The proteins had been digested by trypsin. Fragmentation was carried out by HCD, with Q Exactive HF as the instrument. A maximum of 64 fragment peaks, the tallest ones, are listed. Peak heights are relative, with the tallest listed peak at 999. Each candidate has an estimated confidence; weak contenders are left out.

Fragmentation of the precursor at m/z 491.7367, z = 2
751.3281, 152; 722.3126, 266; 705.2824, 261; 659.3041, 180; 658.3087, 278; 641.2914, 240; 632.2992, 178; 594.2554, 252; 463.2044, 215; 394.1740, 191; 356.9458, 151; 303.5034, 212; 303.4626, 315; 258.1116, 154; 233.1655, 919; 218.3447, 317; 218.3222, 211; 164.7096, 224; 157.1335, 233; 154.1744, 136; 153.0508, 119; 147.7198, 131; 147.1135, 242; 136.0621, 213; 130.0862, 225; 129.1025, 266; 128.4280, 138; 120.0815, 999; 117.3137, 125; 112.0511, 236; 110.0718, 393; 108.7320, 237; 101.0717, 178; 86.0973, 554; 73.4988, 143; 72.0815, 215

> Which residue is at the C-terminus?
K, that is, lysine.

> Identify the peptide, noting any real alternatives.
{"FLQDQM(+15.99)GK": "98%"}

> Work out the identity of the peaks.
| m/z | ion |
|---|---|
| 86.0973 | L/I immonium |
| 101.0717 | Q immonium |
| 120.0815 | F immonium |
| 129.1025 | y1-H2O |
| 130.0862 | y1-NH3 |
| 147.1135 | y1 |
| 233.1655 | a2 |
| 594.2554 | y5 |
| 632.2992 | b5 |
| 705.2824 | y6-NH3 |
| 722.3126 | y6 |

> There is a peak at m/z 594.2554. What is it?
The ion observed at m/z 594.2554 is y5. It represents the last 5 residues (DQMGK), charge 1+.

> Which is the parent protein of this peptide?
Nuclear pore complex protein Nup50 (Nup50, Q7K0D8), residues 209 to 216.

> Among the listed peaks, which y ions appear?
y1, y5 and y6.

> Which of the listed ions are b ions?
b5.